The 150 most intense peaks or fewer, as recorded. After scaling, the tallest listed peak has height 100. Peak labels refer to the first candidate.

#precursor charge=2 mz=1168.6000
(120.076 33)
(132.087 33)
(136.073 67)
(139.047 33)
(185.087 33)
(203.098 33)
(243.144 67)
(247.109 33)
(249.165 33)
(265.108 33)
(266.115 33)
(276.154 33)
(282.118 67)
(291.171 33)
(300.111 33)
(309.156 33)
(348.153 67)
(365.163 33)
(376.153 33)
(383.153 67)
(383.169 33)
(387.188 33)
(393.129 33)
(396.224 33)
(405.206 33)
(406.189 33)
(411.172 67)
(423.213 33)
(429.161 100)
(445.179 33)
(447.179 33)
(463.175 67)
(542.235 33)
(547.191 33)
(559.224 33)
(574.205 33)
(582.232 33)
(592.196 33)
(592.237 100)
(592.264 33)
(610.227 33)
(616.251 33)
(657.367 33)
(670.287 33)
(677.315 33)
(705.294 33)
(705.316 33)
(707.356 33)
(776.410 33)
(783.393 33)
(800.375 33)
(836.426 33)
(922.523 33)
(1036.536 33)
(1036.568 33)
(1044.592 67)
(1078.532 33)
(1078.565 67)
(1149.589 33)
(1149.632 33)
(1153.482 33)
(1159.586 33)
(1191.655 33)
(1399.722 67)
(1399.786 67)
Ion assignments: 276.154 = y2 +EK, 1036.536 = y8, 1149.632 = y9 +L, 1399.722 = y11 +SY, 447.179 = b4, 610.227 = b5 +Y, 836.426 = b14++, 405.206 = y3-H2O, 429.161 = b4-H2O, 592.237 = b5-H2O, 705.316 = b6-H2O, 1159.586 = p-H2O++, 136.073 = imm Y
Candidates:
  EDTTYIITSYLNKEELFEK [90%]
Elemental formula: C106H162N22O37 | Calculated monoisotopic mass: 2335.1471 Da | Mass error: +16.4 ppm | Explained intensity: 24% | Backbone bonds with an ion: 7 of 18 | Measured neutral mass: 2335.185 Da | Residues whose order the peaks leave open: E1-T4, I6-T8, S9-Y10, N12-E14, E15-F17, E18-K19

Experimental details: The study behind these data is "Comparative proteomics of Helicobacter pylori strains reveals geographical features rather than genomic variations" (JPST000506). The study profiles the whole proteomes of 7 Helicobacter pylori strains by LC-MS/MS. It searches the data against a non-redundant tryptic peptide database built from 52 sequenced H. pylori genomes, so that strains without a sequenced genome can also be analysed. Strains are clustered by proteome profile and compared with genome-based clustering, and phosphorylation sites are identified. Sample details: organism: Helicobacter pylori. Enzymatic digestion was performed using trypsin.